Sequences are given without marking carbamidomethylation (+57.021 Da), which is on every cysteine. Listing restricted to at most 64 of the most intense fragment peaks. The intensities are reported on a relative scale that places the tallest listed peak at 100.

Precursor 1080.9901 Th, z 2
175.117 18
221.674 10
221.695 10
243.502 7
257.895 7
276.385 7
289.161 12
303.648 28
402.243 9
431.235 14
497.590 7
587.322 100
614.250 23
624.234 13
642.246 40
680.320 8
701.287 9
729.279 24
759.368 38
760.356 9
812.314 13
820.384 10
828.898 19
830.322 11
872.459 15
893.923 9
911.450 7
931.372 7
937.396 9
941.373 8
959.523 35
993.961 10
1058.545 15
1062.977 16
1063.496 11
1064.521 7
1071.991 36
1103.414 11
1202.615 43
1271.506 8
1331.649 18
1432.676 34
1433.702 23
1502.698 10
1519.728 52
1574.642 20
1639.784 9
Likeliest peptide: SSGGSEHSTEGSVSLGDGQLNR
Posterior probability: 0.99
Modified residues: none
Formula: C84H137N29O38
Bonds covered: 13 of 21
Protein's organism: Homo sapiens
Neutral mass: 2159.966 Da
Residues the ladder does not order: G3-E6, G11-S12, V13-S14, G16-D17, G18-Q19
Ions assigned:
y5: 587.322
y15: 1519.728
y12: 1202.615
b7: 642.246
y7: 759.368
p-H2O^2: 1071.991
y14: 1432.676
b8: 729.279
a7: 614.250
b17: 1574.642
y16^2: 828.898
y13: 1331.649
y1: 175.117
y10: 1058.545
y8: 872.459
b7-H2O: 624.234
b9-H2O: 812.314
y2: 289.161
b9: 830.322
b12: 1103.414
y20^2: 993.961
y15-NH3: 1502.698
y16-NH3^2: 820.384
y15^2: 760.356
y3: 402.243
y16-NH3: 1639.784
b14-H2O: 1271.506

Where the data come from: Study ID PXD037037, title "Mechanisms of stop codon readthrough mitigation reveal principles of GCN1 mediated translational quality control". Species in the dataset: Caenorhabditis elegans and Homo sapiens. Enzyme: trypsin. Fragmentation: HCD; instrument: Q Exactive HF.